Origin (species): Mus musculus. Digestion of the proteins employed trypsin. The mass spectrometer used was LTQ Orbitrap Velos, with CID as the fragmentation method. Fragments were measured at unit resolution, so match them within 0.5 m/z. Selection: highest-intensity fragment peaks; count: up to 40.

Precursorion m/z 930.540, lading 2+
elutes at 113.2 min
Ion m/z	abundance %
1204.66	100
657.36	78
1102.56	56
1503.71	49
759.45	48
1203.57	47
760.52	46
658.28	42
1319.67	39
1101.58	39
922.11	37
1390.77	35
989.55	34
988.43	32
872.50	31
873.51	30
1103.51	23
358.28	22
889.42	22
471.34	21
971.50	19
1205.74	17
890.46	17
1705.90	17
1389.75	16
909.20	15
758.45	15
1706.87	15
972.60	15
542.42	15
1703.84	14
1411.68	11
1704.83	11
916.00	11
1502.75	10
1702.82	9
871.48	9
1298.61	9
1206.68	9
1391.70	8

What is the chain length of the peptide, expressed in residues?
Residues: 14.

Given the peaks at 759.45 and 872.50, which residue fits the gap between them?
The distance between the peaks is 113.05, which fits the residue mass of leucine or isoleucine (L/I), 113.08.

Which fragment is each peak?
y6 759.45; y7 +L 872.50; y9 +MV 1102.56; y10 +T 1203.57; y12 +AD 1389.75; y13 +L 1502.75; b1 +[TMT6plex]-Q 358.28; b2 +L 471.34; b3 +A 542.42; b4 +D 657.36; b5 +T 758.45; b6 +M 889.42; b7 +V 988.43; b8 +L 1101.58; b6-H2O 871.48; y8 or b7-NH3 971.50; b4 isotope 658.28; y9 isotope 1103.51

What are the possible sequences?
[TMT6plex]-QLADTMVLPVIQFR
Match probability: 0.99

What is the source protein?
DCC-interacting protein 13-beta (Appl2, Q8K3G9), residues 106 to 119.